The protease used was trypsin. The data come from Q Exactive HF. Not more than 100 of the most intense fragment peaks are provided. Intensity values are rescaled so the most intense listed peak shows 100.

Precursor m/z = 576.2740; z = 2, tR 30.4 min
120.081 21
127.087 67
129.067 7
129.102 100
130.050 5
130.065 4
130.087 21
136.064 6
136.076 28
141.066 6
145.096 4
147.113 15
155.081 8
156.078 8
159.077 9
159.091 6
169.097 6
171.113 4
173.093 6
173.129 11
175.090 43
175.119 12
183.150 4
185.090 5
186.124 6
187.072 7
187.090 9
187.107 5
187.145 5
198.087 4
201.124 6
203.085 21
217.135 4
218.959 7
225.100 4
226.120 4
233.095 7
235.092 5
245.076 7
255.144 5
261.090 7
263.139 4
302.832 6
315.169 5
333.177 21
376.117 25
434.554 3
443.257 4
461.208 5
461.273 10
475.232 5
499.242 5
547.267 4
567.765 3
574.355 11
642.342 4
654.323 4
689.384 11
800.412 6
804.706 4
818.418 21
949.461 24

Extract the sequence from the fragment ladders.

The neutral mass calculated from the precursor m/z 576.2740 and charge 2+ is 1150.533 Da.

y ions: C-terminus first, starting mass water plus a proton (19.018):
y1 147.113: +128.095 = K
y? 333.177: +186.064 = possibly W, or A + D, or E + G
y? 461.273: +128.096 = K
y? 574.355: +113.082 = L/I
y? 689.384: +115.029 = D
y? 818.418: +129.034 = E
y? 949.461: +131.043 = M
How far from the last y ion to MH+? 202.08 = possibly A + M, or C + V, or T + T

Sequence with mass gaps: {202.08}MEDLK{186.064}K. L is written for L/I.

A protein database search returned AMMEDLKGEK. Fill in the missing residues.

- AM: calculated 202.078, observed 202.08
- GE: calculated 186.064, observed 186.064
Whole peptide: calculated 1150.536 Da, measured 1150.533.

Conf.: high
Ion assignments: 129.102 (y1-H2O+), 175.090 (a2+), 376.117 (int. MED), 949.461 (y8+), 818.418 (y7+), 203.085 (b2+), 130.087 (y1-NH3+), 333.177 (y3+), 147.113 (y1+), 689.384 (y6+), 574.355 (y5+), 461.273 (y4+), 800.412 (y7-H2O+), 315.169 (y3-H2O+), 475.232 (y8++), 443.257 (y4-H2O+), 567.765 (prec-NH3++)